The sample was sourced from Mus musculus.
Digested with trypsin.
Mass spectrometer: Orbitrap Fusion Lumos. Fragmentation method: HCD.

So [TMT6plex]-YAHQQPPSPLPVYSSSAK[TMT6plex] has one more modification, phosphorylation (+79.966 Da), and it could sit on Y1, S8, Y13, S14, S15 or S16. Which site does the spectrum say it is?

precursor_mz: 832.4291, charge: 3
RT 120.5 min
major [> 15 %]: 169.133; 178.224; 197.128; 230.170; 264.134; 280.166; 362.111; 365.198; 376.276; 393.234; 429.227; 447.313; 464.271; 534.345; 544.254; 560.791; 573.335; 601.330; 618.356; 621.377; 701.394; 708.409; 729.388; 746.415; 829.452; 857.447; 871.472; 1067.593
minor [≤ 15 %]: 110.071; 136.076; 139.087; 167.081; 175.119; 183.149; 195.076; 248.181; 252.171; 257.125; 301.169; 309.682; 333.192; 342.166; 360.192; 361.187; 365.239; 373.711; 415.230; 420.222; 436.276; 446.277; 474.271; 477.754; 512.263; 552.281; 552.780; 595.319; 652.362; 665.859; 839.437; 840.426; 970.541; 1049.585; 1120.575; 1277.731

The modification resides on S8; written in full, [TMT6plex]-YAHQQPPS[Phospho]PLPVYSSSAK[TMT6plex]. Compatible with y_6 at 871.472, y_7 at 970.541 and y_8 at 1067.593: S8. Not compatible: Y13. Ion(s) y_5 at 708.409, y_6 at 871.472 and y_8 at 1067.593: match for S8, no match for S14. Ion evidence (b_3 at 601.330, b_4 at 729.388 and b_5 at 857.447) fits S8, not Y1.

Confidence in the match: firm, 99%
Peaks accounted for: {"b_5": 857.447, "y_8": 1067.593, "y_6": 871.472, "b_4": 729.388, "b_3": 601.330, "y_5": 708.409, "cleaved tag": 230.170, "PV-CO internal": 169.133, "b_2": 464.271, "b_5^2": 429.227, "y_1": 376.276, "y_4": 621.377, "b_4^2": 365.198, "a_5": 829.452, "PV internal": 197.128, "y_2": 447.313, "y_3": 534.345, "PPS[Phospho] internal": 362.111, "b_1": 393.234, "a_3": 573.335, "b_8-H3PO4^2": 560.791, "a_4": 701.394, "y_7": 970.541, "immonium H": 110.071, "immonium Y": 136.076, "a_2": 436.276, "a_1": 365.239, "b_8-H3PO4": 1120.575, "b_10-H3PO4^2": 665.859, "y_10": 1277.731, "b_5-H2O^2": 420.222, "PVY internal": 360.192, "b_3^2": 301.169, "b_6^2": 477.754, "y_8-H2O": 1049.585, "b_5-H2O": 839.437, "b_5-NH3": 840.426, "QQ internal": 257.125}